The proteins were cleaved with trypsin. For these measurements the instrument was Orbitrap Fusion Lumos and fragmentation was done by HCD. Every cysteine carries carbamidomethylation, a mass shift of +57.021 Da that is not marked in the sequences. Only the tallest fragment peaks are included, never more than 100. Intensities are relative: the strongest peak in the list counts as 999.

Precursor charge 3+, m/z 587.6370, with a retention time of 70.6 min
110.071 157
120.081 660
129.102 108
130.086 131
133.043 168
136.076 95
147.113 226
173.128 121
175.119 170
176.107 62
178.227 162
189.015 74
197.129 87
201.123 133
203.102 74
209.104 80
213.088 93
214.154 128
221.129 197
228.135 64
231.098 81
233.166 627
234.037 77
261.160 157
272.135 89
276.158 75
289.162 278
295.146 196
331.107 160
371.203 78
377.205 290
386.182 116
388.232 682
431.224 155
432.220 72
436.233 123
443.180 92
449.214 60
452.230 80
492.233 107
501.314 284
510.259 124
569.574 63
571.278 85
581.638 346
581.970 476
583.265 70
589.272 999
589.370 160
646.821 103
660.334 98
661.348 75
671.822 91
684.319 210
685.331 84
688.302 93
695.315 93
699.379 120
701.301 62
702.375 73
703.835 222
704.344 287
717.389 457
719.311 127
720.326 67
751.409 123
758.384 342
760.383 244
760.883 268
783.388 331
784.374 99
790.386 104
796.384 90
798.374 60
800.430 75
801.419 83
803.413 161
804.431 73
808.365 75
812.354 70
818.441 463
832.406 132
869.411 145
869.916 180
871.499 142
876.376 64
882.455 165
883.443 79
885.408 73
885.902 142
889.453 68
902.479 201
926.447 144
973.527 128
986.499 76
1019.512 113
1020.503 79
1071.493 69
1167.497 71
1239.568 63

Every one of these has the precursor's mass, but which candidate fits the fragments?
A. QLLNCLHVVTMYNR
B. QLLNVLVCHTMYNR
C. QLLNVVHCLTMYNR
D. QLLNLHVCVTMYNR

Option: A; peptide: QLLNCLHVVTMYNR.

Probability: 0.99
Fragment assignments: 581.970 (precursor-NH3+++) | 581.638 (precursor-H2O+++) | 783.388 (y6) | 289.162 (y2) | 760.883 (y12++ isotope) | 760.383 (y12++) | 703.835 (y11++) | 684.319 (y5) | 175.119 (y1) | 133.043 (imm C(cam)) | 882.455 (y7) | 110.071 (imm H) | 431.224 (b7-H2O++) | 214.154 (a2) | 510.259 (y8++) | 1019.512 (y8) | 646.821 (y10++) | 136.076 (imm Y) | 695.315 (y11-NH3++) | 272.135 (y2-NH3) | 452.230 (y3) | 583.265 (y4)